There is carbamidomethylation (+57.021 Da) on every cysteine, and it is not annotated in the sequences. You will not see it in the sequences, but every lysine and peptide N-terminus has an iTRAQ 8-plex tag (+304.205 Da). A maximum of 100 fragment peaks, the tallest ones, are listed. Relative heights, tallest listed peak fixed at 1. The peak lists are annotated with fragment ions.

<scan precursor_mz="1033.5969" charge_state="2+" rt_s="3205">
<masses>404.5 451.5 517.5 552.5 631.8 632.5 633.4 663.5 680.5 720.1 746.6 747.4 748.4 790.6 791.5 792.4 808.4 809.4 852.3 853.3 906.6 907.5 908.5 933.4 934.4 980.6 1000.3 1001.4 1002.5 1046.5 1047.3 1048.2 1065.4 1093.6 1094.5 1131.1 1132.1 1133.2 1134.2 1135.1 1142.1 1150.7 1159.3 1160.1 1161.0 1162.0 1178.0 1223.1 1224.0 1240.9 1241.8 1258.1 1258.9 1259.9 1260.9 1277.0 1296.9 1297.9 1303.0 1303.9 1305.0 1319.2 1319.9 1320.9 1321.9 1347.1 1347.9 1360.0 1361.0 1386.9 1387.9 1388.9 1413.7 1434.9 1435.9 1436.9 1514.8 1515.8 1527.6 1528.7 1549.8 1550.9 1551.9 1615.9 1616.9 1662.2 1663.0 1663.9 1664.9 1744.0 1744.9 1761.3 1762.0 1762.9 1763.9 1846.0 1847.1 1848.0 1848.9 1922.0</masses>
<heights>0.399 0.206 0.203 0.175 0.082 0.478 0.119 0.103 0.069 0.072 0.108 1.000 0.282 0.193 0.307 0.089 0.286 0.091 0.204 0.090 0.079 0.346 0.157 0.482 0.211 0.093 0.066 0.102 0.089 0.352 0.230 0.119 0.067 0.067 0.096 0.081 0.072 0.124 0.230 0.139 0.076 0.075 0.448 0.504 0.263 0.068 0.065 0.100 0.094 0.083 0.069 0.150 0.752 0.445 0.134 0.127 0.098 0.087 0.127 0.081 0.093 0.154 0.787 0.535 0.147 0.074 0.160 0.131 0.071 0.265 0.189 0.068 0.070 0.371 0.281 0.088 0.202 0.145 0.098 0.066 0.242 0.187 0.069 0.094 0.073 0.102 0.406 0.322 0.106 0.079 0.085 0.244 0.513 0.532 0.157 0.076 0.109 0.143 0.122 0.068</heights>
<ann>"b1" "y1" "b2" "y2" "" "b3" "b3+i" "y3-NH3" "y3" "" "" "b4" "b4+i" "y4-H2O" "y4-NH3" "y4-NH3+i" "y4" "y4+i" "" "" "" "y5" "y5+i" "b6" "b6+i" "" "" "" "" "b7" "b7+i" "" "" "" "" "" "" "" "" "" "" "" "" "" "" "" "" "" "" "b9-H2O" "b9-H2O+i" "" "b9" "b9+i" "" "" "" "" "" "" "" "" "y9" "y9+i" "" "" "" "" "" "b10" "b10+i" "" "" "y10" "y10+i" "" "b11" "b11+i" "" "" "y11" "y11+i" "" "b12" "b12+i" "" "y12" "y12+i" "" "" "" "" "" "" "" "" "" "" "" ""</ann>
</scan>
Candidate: VLDDGELLVQQTK
Confidence: secure
PTMs: only the fixed ones
Molecular formula: C77[13C]14H156N22[15N]2O29
Mass error: -4.3 ppm
Matched intensity: 58%
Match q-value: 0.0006
Protein: Vesicle-fusing ATPase (Nsf, Q9QUL6)
Observed mass: 2065.179 Da
Order not shown by the fragments: G5-E6

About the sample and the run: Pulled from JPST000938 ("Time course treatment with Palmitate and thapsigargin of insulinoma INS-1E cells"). Organism(s): Rattus rattus. Experimental condition: material: INS-1E insulinoma cells; strain: INS-1E. Proteins were cut into peptides with trypsin. The peptide ions were fragmented by CID; the mass spectrometer was LTQ Orbitrap Velos. Fragments were measured at unit resolution, so match them within 0.5 m/z.